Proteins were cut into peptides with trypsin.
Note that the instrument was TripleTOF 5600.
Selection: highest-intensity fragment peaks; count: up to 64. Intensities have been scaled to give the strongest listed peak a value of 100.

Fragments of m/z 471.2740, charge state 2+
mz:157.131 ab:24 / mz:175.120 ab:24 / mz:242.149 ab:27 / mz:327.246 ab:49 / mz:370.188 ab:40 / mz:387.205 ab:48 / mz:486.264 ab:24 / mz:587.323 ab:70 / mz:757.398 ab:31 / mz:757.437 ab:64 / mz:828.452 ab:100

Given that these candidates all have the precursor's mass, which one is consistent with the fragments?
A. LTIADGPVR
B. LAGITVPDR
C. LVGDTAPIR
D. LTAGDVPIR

B.

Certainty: 99%
Marked peaks:
157.131 a2
175.120 y1
242.149 b3
387.205 y3
486.264 y4
587.323 y5
828.452 y8